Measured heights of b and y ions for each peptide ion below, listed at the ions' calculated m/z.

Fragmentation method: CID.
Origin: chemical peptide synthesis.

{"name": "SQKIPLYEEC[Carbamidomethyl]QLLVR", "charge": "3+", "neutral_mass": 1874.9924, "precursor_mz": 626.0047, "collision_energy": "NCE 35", "peaks": [[175.119, 5, "y1"], [194.139, 4, "y3++"], [216.098, 42, "b2"], [229.142, 17, "b4++"], [274.187, 369, "y2"], [314.711, 10, "y5++"], [334.211, 15, "b6++"], [344.193, 82, "b3"], [387.271, 320, "y3"], [394.726, 91, "y6++"], [415.742, 57, "b7++"], [457.277, 271, "b4"], [459.247, 80, "y7++"], [480.263, 156, "b8++"], [500.355, 176, "y4"], [523.769, 111, "y8++"], [544.785, 165, "b9++"], [554.330, 64, "b5"], [605.300, 223, "y9++"], [661.842, 12, "y10++"], [667.414, 139, "b6"], [688.829, 220, "b11++"], [710.369, 452, "y11++"], [745.371, 426, "b12++"], [766.911, 156, "y12++"], [788.445, 317, "y6"], [801.913, 1000, "b13++"], [830.477, 268, "b7"], [830.958, 268, "y13++"], [851.448, 591, "b14++"], [917.487, 149, "y7"], [959.520, 130, "b8"], [1046.530, 71, "y8"], [1088.562, 70, "b9"], [1209.593, 19, "y9"], [1248.593, 23, "b10"], [1322.677, 3, "y10"], [1376.651, 4, "b11"]]}

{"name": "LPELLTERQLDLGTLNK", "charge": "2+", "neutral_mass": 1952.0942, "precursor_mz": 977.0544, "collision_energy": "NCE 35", "peaks": [[340.187, 29, "b3"], [374.240, 32, "y3"], [437.256, 6, "y8++"], [453.271, 24, "b4"], [475.287, 22, "y4"], [476.777, 5, "b8++"], [501.285, 2, "y9++"], [532.309, 63, "y5"], [540.806, 4, "b9++"], [566.355, 19, "b5"], [579.336, 12, "y10++"], [597.348, 10, "b10++"], [643.857, 11, "y11++"], [645.393, 484, "y6"], [654.862, 38, "b11++"], [667.403, 9, "b6"], [694.381, 11, "y12++"], [739.914, 16, "b13++"], [750.923, 25, "y13++"], [760.420, 103, "y7"], [790.438, 25, "b14++"], [796.445, 39, "b7"], [807.465, 96, "y14++"], [871.986, 46, "y15++"], [873.504, 47, "y8"], [904.002, 102, "b16++"], [920.512, 127, "y16++"], [952.546, 86, "b8"], [1001.563, 19, "y9"], [1080.605, 78, "b9"], [1157.664, 86, "y10"], [1193.689, 160, "b10"], [1286.706, 33, "y11"], [1308.716, 1000, "b11"], [1387.754, 87, "y12"], [1421.800, 276, "b12"], [1478.821, 76, "b13"], [1500.838, 37, "y13"], [1579.869, 93, "b14"], [1613.922, 9, "y14"], [1692.953, 112, "b15"], [1742.965, 15, "y15"], [1806.996, 31, "b16"]]}

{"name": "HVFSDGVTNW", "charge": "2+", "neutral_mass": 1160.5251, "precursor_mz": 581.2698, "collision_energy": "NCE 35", "peaks": [[205.097, 254, "y1"], [237.135, 24, "b2"], [319.140, 307, "y2"], [322.145, 4, "b6++"], [371.680, 58, "b7++"], [384.203, 50, "b3"], [420.188, 569, "y3"], [422.203, 45, "b8++"], [471.235, 36, "b4"], [479.225, 52, "b9++"], [519.256, 18, "y4"], [586.262, 10, "b5"], [643.283, 49, "b6"], [691.305, 39, "y6"], [742.352, 1000, "b7"], [778.337, 46, "y7"], [843.400, 502, "b8"], [925.405, 10, "y8"], [957.442, 767, "b9"], [1024.473, 1, "y9"]]}

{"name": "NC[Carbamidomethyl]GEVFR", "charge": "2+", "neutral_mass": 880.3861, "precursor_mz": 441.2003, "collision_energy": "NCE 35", "peaks": [[175.119, 37, "y1"], [275.081, 394, "b2"], [304.164, 1, "y5++"], [322.187, 160, "y2"], [332.102, 27, "b3"], [384.179, 215, "y6++"], [421.256, 159, "y3"], [461.145, 62, "b4"], [550.298, 80, "y4"], [560.213, 34, "b5"], [607.320, 1000, "y5"], [707.282, 12, "b6"], [767.350, 14, "y6"]]}

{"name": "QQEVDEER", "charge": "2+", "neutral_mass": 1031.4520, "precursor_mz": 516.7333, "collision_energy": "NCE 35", "peaks": [[175.119, 128, "y1"], [257.124, 31, "b2"], [304.162, 147, "y2"], [324.153, 7, "y5++"], [386.167, 51, "b3"], [388.675, 24, "y6++"], [433.204, 158, "y3"], [485.235, 144, "b4"], [548.231, 1000, "y4"], [600.262, 34, "b5"], [647.299, 231, "y5"], [729.305, 23, "b6"], [776.342, 197, "y6"], [858.348, 118, "b7"], [904.401, 6, "y7"]]}

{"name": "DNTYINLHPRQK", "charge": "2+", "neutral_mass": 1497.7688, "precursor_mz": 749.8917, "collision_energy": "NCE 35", "peaks": [[230.077, 31, "b2"], [275.171, 19, "y2"], [331.125, 48, "b3"], [431.272, 79, "y3"], [446.759, 50, "y7++"], [486.233, 21, "b8++"], [494.188, 48, "b4"], [503.301, 26, "y8++"], [528.325, 1000, "y4"], [584.833, 69, "y9++"], [607.272, 46, "b5"], [612.810, 8, "b10++"], [635.357, 136, "y10++"], [665.384, 496, "y5"], [676.839, 108, "b11++"], [692.378, 547, "y11++"], [721.315, 168, "b6"], [778.468, 129, "y6"], [834.399, 136, "b7"], [892.511, 394, "y7"], [971.458, 562, "b8"], [1005.595, 226, "y8"], [1068.511, 23, "b9"], [1168.659, 62, "y9"], [1224.612, 32, "b10"], [1269.706, 15, "y10"]]}

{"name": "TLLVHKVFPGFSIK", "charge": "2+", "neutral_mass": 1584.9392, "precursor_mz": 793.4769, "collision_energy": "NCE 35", "peaks": [[260.197, 25, "y2"], [328.223, 233, "b3"], [347.229, 105, "y3"], [396.261, 11, "b7++"], [398.224, 14, "y7++"], [427.292, 97, "b4"], [494.297, 64, "y4"], [511.805, 49, "y9++"], [518.321, 124, "b9++"], [551.319, 82, "y5"], [564.350, 376, "b5"], [580.335, 357, "y10++"], [620.366, 59, "b11++"], [629.869, 273, "y11++"], [648.372, 889, "y6"], [663.882, 130, "b12++"], [686.411, 280, "y12++"], [692.445, 502, "b6"], [720.424, 248, "b13++"], [742.953, 63, "y13++"], [795.440, 47, "y7"], [894.508, 1000, "y8"], [938.582, 485, "b8"], [1022.603, 788, "y9"], [1035.635, 34, "b9"], [1092.656, 39, "b10"], [1159.662, 793, "y10"], [1239.725, 82, "b11"], [1258.731, 132, "y11"], [1326.757, 57, "b12"], [1371.815, 50, "y12"], [1439.841, 54, "b13"]]}

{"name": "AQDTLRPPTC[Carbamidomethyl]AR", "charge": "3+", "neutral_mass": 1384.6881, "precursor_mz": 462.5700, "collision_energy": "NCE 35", "peaks": [[175.119, 8, "y1"], [200.103, 108, "b2"], [203.597, 2, "y3++"], [246.156, 2, "y2"], [254.121, 1, "y4++"], [302.647, 1, "y5++"], [315.130, 31, "b3"], [343.185, 16, "b6++"], [351.174, 24, "y6++"], [391.711, 7, "b7++"], [406.187, 7, "y3"], [416.178, 18, "b4"], [429.224, 57, "y7++"], [440.238, 10, "b8++"], [485.766, 49, "y8++"], [507.234, 3, "y4"], [529.262, 7, "b5"], [536.290, 101, "y9++"], [570.777, 5, "b10++"], [593.803, 1000, "y10++"], [604.287, 5, "y5"], [606.296, 8, "b11++"], [657.833, 7, "y11++"], [685.363, 6, "b6"], [701.340, 14, "y6"], [782.416, 1, "b7"], [857.441, 1, "y7"], [980.516, 1, "b9"]]}

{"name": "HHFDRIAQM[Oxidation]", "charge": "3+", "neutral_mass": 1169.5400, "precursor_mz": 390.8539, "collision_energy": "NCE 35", "peaks": [[138.066, 3, "b2++"], [166.053, 187, "y1"], [211.600, 4, "b3++"], [269.114, 40, "b4++"], [275.125, 53, "b2"], [294.112, 47, "y2"], [317.671, 10, "y5++"], [347.164, 73, "b5++"], [375.184, 16, "y6++"], [403.706, 66, "b6++"], [422.194, 11, "b3"], [439.225, 463, "b7++"], [448.718, 16, "y7++"], [478.233, 10, "y4"], [503.254, 1000, "b8++"], [517.248, 9, "y8++"], [537.220, 14, "b4"], [634.334, 6, "y5"], [693.322, 1, "b5"], [749.361, 1, "y6"], [806.406, 1, "b6"], [877.443, 2, "b7"], [896.429, 1, "y7"]]}

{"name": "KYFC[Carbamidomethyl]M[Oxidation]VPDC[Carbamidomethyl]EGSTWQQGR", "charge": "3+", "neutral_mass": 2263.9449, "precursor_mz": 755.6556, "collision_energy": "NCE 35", "peaks": [[232.140, 44, "y2"], [292.166, 9, "b2"], [300.136, 4, "b4++"], [337.672, 27, "y5++"], [360.199, 116, "y3"], [388.196, 34, "y6++"], [423.188, 29, "b6++"], [431.712, 36, "y7++"], [439.234, 20, "b3"], [460.223, 53, "y8++"], [488.258, 318, "y4"], [524.744, 45, "y9++"], [529.228, 31, "b8++"], [599.265, 40, "b4"], [604.759, 43, "y10++"], [609.243, 107, "b9++"], [662.273, 40, "y11++"], [673.764, 137, "b10++"], [674.337, 513, "y5"], [702.275, 404, "b11++"], [710.799, 810, "y12++"], [745.791, 102, "b12++"], [746.300, 1000, "b5"], [760.333, 6, "y13++"], [775.385, 188, "y6"], [796.315, 222, "b13++"], [845.368, 489, "b6"], [862.417, 98, "y7"], [889.355, 283, "b14++"], [913.866, 30, "y15++"], [919.438, 233, "y8"], [942.421, 13, "b7"], [953.384, 279, "b15++"], [987.401, 36, "y16++"], [1017.413, 305, "b16++"], [1045.924, 57, "b17++"], [1048.481, 48, "y9"], [1057.448, 77, "b8"], [1068.932, 21, "y17++"], [1208.511, 10, "y10"], [1217.479, 35, "b9"], [1323.538, 8, "y11"], [1346.521, 34, "b10"], [1403.543, 30, "b11"], [1420.591, 7, "y12"], [1490.575, 10, "b12"], [1519.659, 1, "y13"], [1591.623, 4, "b13"], [1777.702, 4, "b14"]]}

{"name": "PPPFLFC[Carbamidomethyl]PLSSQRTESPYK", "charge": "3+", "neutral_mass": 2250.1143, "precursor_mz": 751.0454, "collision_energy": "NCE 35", "peaks": [[292.166, 26, "b3"], [310.176, 53, "y2"], [312.155, 4, "y5++"], [362.679, 3, "y6++"], [407.229, 207, "y3"], [439.234, 94, "b4"], [494.261, 650, "y4"], [504.759, 15, "y8++"], [548.275, 76, "y9++"], [552.318, 257, "b5"], [591.791, 96, "y10++"], [623.304, 64, "y5"], [648.333, 26, "y11++"], [696.859, 638, "y12++"], [699.386, 242, "b6"], [724.351, 188, "y6"], [764.392, 47, "b13++"], [776.875, 1000, "y13++"], [814.916, 30, "b14++"], [859.417, 235, "b7"], [880.452, 212, "y7"], [922.954, 501, "b16++"], [956.470, 93, "b8"], [1008.511, 54, "y8"], [1069.554, 61, "b9"], [1095.543, 92, "y9"], [1156.586, 10, "b10"], [1182.575, 97, "y10"], [1243.618, 8, "b11"], [1392.712, 141, "y12"], [1527.778, 10, "b13"], [1552.742, 21, "y13"], [1699.811, 19, "y14"], [1844.900, 2, "b16"]]}

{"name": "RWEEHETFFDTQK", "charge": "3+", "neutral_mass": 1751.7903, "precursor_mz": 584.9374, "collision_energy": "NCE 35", "peaks": [[172.097, 1, "b2++"], [246.127, 18, "y4++"], [275.171, 19, "y2"], [301.140, 11, "b4++"], [319.661, 3, "y5++"], [343.188, 49, "b2"], [369.670, 680, "b5++"], [376.219, 439, "y3"], [393.195, 23, "y6++"], [434.191, 829, "b6++"], [443.719, 16, "y7++"], [472.230, 425, "b3"], [484.715, 426, "b7++"], [491.246, 137, "y4"], [508.240, 13, "y8++"], [558.249, 119, "b8++"], [576.770, 308, "y9++"], [601.273, 381, "b4"], [638.314, 308, "y5"], [641.291, 184, "y10++"], [689.297, 1000, "b10++"], [738.332, 381, "b5"], [739.820, 230, "b11++"], [785.383, 367, "y6"], [798.852, 23, "y12++"], [803.850, 190, "b12++"], [867.374, 64, "b6"], [886.430, 620, "y7"], [968.422, 34, "b7"], [1015.473, 209, "y8"], [1115.490, 28, "b8"], [1152.532, 1, "y9"], [1262.559, 7, "b9"], [1377.586, 2, "b10"], [1410.617, 1, "y11"], [1478.634, 2, "b11"], [1596.697, 1, "y12"]]}